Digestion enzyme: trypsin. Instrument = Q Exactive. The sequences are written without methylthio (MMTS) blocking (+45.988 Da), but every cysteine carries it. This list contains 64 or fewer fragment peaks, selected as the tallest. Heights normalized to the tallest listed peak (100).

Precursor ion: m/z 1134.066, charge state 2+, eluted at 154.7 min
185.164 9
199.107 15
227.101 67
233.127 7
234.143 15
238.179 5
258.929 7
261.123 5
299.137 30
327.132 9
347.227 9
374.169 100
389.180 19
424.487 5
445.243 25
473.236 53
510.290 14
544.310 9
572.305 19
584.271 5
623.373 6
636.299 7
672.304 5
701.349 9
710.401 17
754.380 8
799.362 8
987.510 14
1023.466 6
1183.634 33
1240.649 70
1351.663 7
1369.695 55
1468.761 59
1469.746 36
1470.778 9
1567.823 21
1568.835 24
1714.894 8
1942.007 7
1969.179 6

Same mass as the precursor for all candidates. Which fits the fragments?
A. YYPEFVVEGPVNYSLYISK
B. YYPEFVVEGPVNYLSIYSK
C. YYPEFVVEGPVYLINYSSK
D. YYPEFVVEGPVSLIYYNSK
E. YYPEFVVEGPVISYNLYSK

Pick A, YYPEFVVEGPVNYSLYISK. b and y ions matched: 14 for A, 12 for B, 10 for C, 10 for D and 11 for E.

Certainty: 99%
Labelled peaks: 234.143: y2, 347.227: y3, 510.290: y4, 623.373: y5, 710.401: y6, 987.510: y8, 1183.634: y10, 1240.649: y11, 1369.695: y12, 1468.761: y13, 1567.823: y14, 1714.894: y15, 327.132: b2, 799.362: b6, 299.137: a2, 199.107: internal PE-CO, 227.101: internal PE, 233.127: internal YP-CO, 261.123: internal YP, 374.169: internal PEF, 473.236: internal PEFV, 572.305: internal PEFVV, 701.349: internal PEFVVE, 1568.835: y14 isotope